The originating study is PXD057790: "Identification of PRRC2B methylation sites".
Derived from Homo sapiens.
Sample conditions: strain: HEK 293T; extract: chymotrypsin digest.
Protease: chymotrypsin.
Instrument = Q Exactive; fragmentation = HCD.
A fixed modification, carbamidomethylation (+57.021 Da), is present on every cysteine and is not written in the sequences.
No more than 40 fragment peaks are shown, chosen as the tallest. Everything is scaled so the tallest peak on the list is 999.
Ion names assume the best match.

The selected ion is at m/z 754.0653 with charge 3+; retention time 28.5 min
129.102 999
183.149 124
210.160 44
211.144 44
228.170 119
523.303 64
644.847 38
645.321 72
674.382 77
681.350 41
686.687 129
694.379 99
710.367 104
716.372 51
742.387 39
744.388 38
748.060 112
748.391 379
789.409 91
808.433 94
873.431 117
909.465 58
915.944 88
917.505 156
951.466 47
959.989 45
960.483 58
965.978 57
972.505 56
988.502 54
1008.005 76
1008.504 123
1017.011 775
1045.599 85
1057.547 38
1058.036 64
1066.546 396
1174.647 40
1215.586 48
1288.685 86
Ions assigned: 210.160 b2-H2O, 211.144 b2-NH3, 228.170 b2, 523.303 y9²⁺, 644.847 y11²⁺, 645.321 b7, 674.382 y6, 694.379 y12²⁺, 744.388 b8, 748.060 prec-H2O³⁺, 748.391 prec-NH3³⁺, 789.409 y7, 808.433 y14²⁺, 873.431 b9, 909.465 y16²⁺, 917.505 y8, 959.989 y17²⁺, 960.483 y17²⁺+i, 972.505 b10, 988.502 y18²⁺, 1008.005 y19-H2O²⁺, 1008.504 y19-NH3²⁺, 1017.011 y19²⁺, 1045.599 y9, 1057.547 y20-H2O²⁺, 1058.036 y20-NH3²⁺, 1066.546 y20²⁺, 1174.647 y10, 1215.586 b12, 1288.685 y11
Call: KVGGTSDVEVNEKKDRVTDAL (confidence 0.99)
Calculated mass: 2259.1707 Da; Mass error: +1.5 ppm; Explained intensity: 68%; Backbone bonds with an ion: 14 of 20; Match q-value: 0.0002; Taxon: Homo sapiens; Precursor neutral mass: 2259.174 Da